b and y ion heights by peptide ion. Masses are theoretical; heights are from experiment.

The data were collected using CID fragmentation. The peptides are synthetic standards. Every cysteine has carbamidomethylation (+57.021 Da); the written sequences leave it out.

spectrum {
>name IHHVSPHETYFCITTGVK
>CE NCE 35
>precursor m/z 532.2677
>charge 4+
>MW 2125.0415
m/z	intensidad [%]	asignación
202.629	1	y4^2
224.459	1	b6^3
244.142	3	b4^2
246.181	2	y2
251.150	5	b2
253.153	5	y5^2
270.145	1	b7^3
287.658	1	b5^2
303.203	6	y3
309.695	9	y6^2
313.159	1	b8^3
336.185	1	b6^2
346.842	1	b9^3
388.209	1	b3
389.710	20	y7^2
401.196	3	b10^3
404.250	16	y4
450.219	15	b11^3
463.244	11	y8^2
469.236	5	b8^2
487.278	4	b4
505.298	100	y5
518.254	6	y13^3
519.759	6	b9^2
541.258	10	b13^3
547.264	1	y14^3
574.310	2	b5
580.287	1	y15^3
595.300	3	y10^2
601.291	59	b10^2
608.623	2	b15^3
618.382	83	y6
625.973	3	y16^3
627.630	4	b16^3
659.821	1	y11^2
671.362	1	b6
674.825	74	b11^2
728.350	1	y12^2
754.841	96	b12^2
776.877	1	y13^2
778.413	20	y7
808.421	1	b7
811.383	16	b13^2
820.393	1	y14^2
861.906	1	b14^2
925.481	1	y8
937.464	1	b8
938.457	1	y16^2
940.941	2	b16^2
1088.544	1	y9
1201.575	1	b10
}

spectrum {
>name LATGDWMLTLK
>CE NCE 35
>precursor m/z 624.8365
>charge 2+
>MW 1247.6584
m/z	intensidad [%]	asignación
185.128	9	b2
260.197	5	y2
286.176	9	b3
303.188	1	y5^2
343.198	2	b4
361.245	28	y3
396.228	1	y6^2
453.741	1	y7^2
458.225	11	b5
474.329	17	y4
482.252	1	y8^2
532.776	99	y9^2
568.294	14	y10^2
605.369	14	y5
644.304	4	b6
775.344	9	b7
791.448	25	y6
888.428	18	b8
906.475	17	y7
963.497	37	y8
989.476	6	b9
1064.544	100	y9
1102.560	6	b10
1135.582	10	y10
}

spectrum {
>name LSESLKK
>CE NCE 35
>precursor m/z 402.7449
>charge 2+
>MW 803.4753
m/z	intensidad [%]	asignación
147.113	19	y1
201.123	41	b2
238.166	1	y4^2
275.208	6	y2
302.687	9	y5^2
329.692	2	b6^2
330.166	11	b3
346.203	36	y6^2
388.292	15	y3
417.198	7	b4
475.324	48	y4
530.282	14	b5
604.366	100	y5
658.377	21	b6
691.398	81	y6
}

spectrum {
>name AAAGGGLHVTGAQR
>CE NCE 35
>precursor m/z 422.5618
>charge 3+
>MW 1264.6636
m/z	intensidad [%]	asignación
143.081	7	b2
152.092	1	y2^2
175.119	1	y1
214.119	2	b3
216.122	1	y4^2
266.646	1	y5^2
271.140	1	b4
303.178	1	y2
316.180	1	y6^2
318.167	1	b8^2
328.162	1	b5
367.701	1	b9^2
374.215	1	y3
384.709	1	y7^2
385.183	1	b6
418.225	1	b10^2
431.236	1	y4
441.251	1	y8^2
446.735	1	b11^2
469.762	1	y9^2
482.254	1	b12^2
498.267	5	b7
498.273	5	y10^2
526.783	26	y11^2
532.284	2	y5
546.283	1	b13^2
562.302	100	y12^2
597.821	2	y13^2
631.352	1	y6
635.326	1	b8
734.394	1	b9
768.411	1	y7
835.442	1	b10
938.517	1	y9
}

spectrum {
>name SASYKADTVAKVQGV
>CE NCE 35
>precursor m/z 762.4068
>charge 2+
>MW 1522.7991
m/z	intensidad [%]	asignación
246.108	3	b3
303.166	17	y3
362.169	1	b7^2
402.235	16	y4
409.172	9	b4
462.227	2	b9^2
494.277	1	y10^2
530.330	37	y5
537.267	10	b5
558.325	31	y11^2
601.367	60	y6
608.304	49	b6
611.327	26	b12^2
639.856	36	y12^2
675.357	100	b13^2
683.372	46	y13^2
700.435	28	y7
703.867	22	b14^2
718.891	24	y14^2
723.331	48	b7
801.483	45	y8
824.378	17	b8
916.510	34	y9
923.447	49	b9
987.547	83	y10
994.484	51	b10
1115.642	21	y11
1122.579	56	b11
1221.647	71	b12
1278.705	2	y12
1349.706	1	b13
1365.737	2	y13
}

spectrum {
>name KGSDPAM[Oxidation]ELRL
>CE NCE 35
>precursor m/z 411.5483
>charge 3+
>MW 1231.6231
m/z	intensidad [%]	asignación
132.102	15	y1
137.081	1	b3^2
186.124	1	b2
201.147	1	y3^2
243.121	12	b5^2
265.668	3	y4^2
273.156	1	b3
278.640	31	b6^2
288.203	11	y2
339.186	100	y5^2
352.158	78	b7^2
374.705	2	y6^2
388.183	29	b4
401.287	26	y3
416.679	4	b8^2
423.231	8	y7^2
473.221	8	b9^2
480.745	1	y8^2
485.235	38	b5
524.261	1	y9^2
530.330	90	y4
551.271	43	b10^2
552.771	8	y10^2
556.273	77	b6
677.365	53	y5
703.308	4	b7
748.402	1	y6
832.351	2	b8
845.455	1	y7
}

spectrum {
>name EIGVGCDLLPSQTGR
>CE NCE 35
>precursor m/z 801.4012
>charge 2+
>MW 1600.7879
m/z	intensidad [%]	asignación
232.140	1	y2
243.134	1	b2
300.155	1	b3
333.188	2	y3
399.224	1	b4
436.253	1	y8^2
456.245	1	b5
461.247	1	y4
493.767	1	y9^2
548.279	2	y5
573.782	1	y10^2
602.293	2	y11^2
616.276	1	b6
645.331	100	y6
651.827	2	y12^2
680.338	12	y13^2
731.303	2	b7
736.880	1	y14^2
758.416	14	y7
844.387	6	b8
871.500	4	y8
957.471	30	b9
986.527	5	y9
1054.524	1	b10
1141.556	1	b11
1146.557	3	y10
1203.579	13	y11
1269.614	1	b12
1302.647	1	y12
1359.669	1	y13
1370.662	1	b13
1427.683	1	b14
1472.753	1	y14
}

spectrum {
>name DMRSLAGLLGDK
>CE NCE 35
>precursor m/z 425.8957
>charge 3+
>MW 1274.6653
m/z	intensidad [%]	asignación
147.113	3	y1
160.084	1	y3^2
202.092	1	b3^2
216.626	8	y4^2
247.075	2	b2
262.140	5	y2
273.168	8	y5^2
301.679	30	y6^2
302.150	30	b5^2
319.161	100	y3
337.198	71	y7^2
337.668	71	b6^2
366.179	11	b7^2
393.740	1	y8^2
403.176	6	b3
432.245	63	y4
437.256	1	y9^2
479.263	69	b9^2
490.208	3	b4
507.774	4	b10^2
515.306	11	y10^2
545.329	10	y5
565.287	2	b11^2
580.826	1	y11^2
602.351	54	y6
603.292	36	b5
673.388	21	y7
674.329	27	b6
731.350	15	b7
786.472	1	y8
844.435	18	b8
873.504	1	y9
}

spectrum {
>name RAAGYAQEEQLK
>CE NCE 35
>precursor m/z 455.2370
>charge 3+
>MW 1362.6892
m/z	intensidad [%]	asignación
147.113	15	y1
228.146	7	b2
259.153	4	y4^2
260.137	28	b5^2
260.197	28	y2
295.656	77	b6^2
299.183	4	b3
323.674	12	y5^2
356.204	11	b4
359.685	73	b7^2
387.703	83	y6^2
388.255	83	y3
423.222	29	y7^2
424.206	82	b8^2
488.728	27	b9^2
504.753	2	y8^2
517.298	52	y4
519.267	100	b5
533.264	1	y9^2
552.757	48	b10^2
568.783	17	y10^2
590.305	65	b6
604.301	2	y11^2
609.299	65	b11^2
646.341	94	y5
718.363	19	b7
774.399	28	y6
845.436	2	y7
847.406	2	b8
1104.507	1	b10
}

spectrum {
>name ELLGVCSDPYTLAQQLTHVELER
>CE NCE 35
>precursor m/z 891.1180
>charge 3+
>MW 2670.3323
m/z	intensidad [%]	asignación
304.162	1	y2
323.182	1	y5^2
356.218	1	b3
413.239	1	b4
417.246	1	y3
442.235	1	y7^2
498.777	1	y8^2
512.308	3	b5
546.288	1	y4
562.807	1	y9^2
626.836	1	y10^2
645.357	1	y5
662.354	1	y11^2
672.339	1	b6
718.896	1	y12^2
759.371	1	b7
769.420	1	y13^2
782.416	1	y6
874.398	1	b8
883.463	1	y7
899.478	7	y15^2
956.992	9	y16^2
996.547	1	y8
1000.508	25	y17^2
1063.533	1	b19^2
1080.523	100	y18^2
1124.606	1	y9
1130.057	12	y19^2
1134.514	1	b10
1158.568	41	y20^2
1184.596	1	b21^2
1215.110	4	y21^2
1235.561	1	b11
1249.118	1	b22^2
1252.664	1	y10
1271.652	1	y22^2
1323.702	1	y11
1348.645	1	b12
1419.682	1	b13
1436.786	1	y12
1537.833	1	y13
1547.741	1	b14
1700.897	1	y14
1797.949	1	y15
}

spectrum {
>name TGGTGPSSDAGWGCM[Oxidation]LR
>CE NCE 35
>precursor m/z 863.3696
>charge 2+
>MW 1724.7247
m/z	intensidad [%]	asignación
288.203	2	y2
317.146	1	b4
374.167	3	b5
435.238	9	y3
471.220	1	b6
483.718	1	y8^2
541.231	1	y9^2
558.252	2	b7
595.269	16	y4
628.263	3	y11^2
645.284	5	b8
652.291	100	y5
676.790	44	y12^2
705.300	34	y13^2
755.824	27	y14^2
760.311	27	b9
784.335	48	y15^2
812.846	4	y16^2
831.348	85	b10
838.370	33	y6
888.369	5	b11
895.391	69	y7
966.428	55	y8
1074.449	15	b12
1081.455	39	y9
1131.470	3	b13
1168.487	33	y10
1255.519	7	y11
1291.501	3	b14
1352.572	31	y12
1409.594	12	y13
1438.536	2	b15
1551.620	5	b16
1567.663	1	y15
}

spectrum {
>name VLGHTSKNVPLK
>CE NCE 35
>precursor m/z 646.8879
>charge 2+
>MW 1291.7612
m/z	intensidad [%]	asignación
213.160	2	b2
260.197	4	y2
270.181	1	b3
298.164	1	b6^2
357.250	64	y3
362.211	1	b7^2
407.240	14	b4
419.233	1	b8^2
443.771	1	y8^2
456.318	7	y4
468.767	3	b9^2
508.288	17	b5
512.301	24	y9^2
517.293	9	b10^2
540.812	91	y10^2
570.361	11	y5
573.835	32	b11^2
595.320	5	b6
597.354	35	y11^2
698.456	9	y6
723.415	6	b7
785.488	36	y7
837.458	7	b8
886.536	57	y8
936.526	100	b9
1023.595	3	y9
1033.579	2	b10
1080.616	18	y10
1146.663	16	b11
1193.700	1	y11
}